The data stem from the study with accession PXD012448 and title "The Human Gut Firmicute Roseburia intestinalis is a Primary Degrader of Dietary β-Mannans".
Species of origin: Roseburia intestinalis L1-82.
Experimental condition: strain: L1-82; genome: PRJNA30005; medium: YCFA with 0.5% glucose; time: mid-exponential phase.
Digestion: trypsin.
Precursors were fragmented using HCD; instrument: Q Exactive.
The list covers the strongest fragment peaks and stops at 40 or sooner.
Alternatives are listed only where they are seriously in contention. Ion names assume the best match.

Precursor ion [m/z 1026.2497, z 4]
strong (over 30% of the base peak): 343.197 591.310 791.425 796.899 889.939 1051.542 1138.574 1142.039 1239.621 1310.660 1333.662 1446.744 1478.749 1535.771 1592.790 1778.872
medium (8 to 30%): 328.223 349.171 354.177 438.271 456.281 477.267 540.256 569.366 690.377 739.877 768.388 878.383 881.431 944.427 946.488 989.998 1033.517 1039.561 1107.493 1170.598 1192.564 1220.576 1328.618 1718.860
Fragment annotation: 328.223 is b3; 343.197 is int(ITQ); 349.171 is y3; 438.271 is b4-H2O; 456.281 is b4; 477.267 is y4; 569.366 is b5; 591.310 is y5; 690.377 is y6; 739.877 is y14^2+; 768.388 is y15^2+; 791.425 is y7; 796.899 is y16^2+; 881.431 is y17-NH3^2+; 889.939 is y17^2+; 946.488 is y18^2+; 989.998 is y19^2+; 1033.517 is y20^2+; 1039.561 is b9; 1051.542 is y9; 1138.574 is y10; 1142.039 is y22^2+; 1170.598 is b10; 1192.564 is y23^2+; 1239.621 is y11; 1310.660 is y12; 1328.618 is y26^2+; 1333.662 is b11; 1446.744 is b12; 1478.749 is y14; 1535.771 is y15; 1592.790 is y16; 1718.860 is b15; 1778.872 is y17
Best hit: LITQLFGEHMYISNATGC(cam)SSIWGGPAATSPYTVNKDSK, 0.99
Mods: carbamidomethylation on C18; Molecular formula: C181H277N47O58S2; Calculated monoisotopic mass: 4100.9612 Da; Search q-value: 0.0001; From protein: Pyruvate:ferredoxin oxidoreductase (nifJ, C7GD83); Protein positions: 828-865; Species: Roseburia intestinalis; Neutral mass: 4100.970 Da